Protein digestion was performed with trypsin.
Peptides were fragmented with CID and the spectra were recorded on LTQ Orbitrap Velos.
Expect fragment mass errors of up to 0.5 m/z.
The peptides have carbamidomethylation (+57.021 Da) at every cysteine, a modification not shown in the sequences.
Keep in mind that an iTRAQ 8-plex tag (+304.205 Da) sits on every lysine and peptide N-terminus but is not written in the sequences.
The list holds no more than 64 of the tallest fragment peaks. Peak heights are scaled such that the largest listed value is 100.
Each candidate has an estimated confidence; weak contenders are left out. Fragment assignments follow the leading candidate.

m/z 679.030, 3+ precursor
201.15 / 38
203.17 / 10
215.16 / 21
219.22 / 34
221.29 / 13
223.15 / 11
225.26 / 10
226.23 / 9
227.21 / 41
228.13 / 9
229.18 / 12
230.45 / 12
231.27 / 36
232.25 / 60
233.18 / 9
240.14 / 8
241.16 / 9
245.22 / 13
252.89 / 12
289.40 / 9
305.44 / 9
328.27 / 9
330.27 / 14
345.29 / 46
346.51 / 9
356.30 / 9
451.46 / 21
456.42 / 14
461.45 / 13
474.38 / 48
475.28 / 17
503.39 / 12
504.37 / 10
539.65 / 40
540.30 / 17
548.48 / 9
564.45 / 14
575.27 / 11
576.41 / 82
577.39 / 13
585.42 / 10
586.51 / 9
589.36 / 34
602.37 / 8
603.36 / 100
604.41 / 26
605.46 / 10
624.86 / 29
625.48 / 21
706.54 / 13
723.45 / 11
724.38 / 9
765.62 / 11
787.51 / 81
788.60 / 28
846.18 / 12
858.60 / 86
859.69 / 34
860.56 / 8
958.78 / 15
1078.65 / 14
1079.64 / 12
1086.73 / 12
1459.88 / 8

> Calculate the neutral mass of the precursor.
2034.068 Da = 3 × (m/z − 1.00728).

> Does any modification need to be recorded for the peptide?
None to report.

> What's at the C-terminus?
R, arginine.

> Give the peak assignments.
y2	232.25
y3	345.29
y4	474.38
y5	603.36
y7	787.51
y8	858.60
y10	1086.73
y13	1459.88
b1	461.45
b1^2	231.27
b2	576.41
b3	723.45
b6	1078.65
b7^2	589.36
b8^2	624.86
b12^2	846.18
y2-17	215.16
y3-17	328.27
y4-18	456.42
y5-18	585.42
b3-17	706.54
a2	548.48
y4 isotope	475.28
b2 isotope	577.39
y5 isotope	604.41
y7 isotope	788.60
y8 isotope	859.69
b6 isotope	1079.64

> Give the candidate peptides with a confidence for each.
RDFPEEVAIAEELGR, probability 0.99

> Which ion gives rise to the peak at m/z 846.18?
Peak m/z 846.18 -> b12^2: the first 12 residues (RDFPEEVAIAEE), charge 2+.

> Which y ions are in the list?
y2, y3, y4, y5, y7, y8, y10 and y13.

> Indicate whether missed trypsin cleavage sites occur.
missed=1; after R1.

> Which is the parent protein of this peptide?
Pro-glucagon (Gcg, P06883, Rattus norvegicus), residues 130 to 144.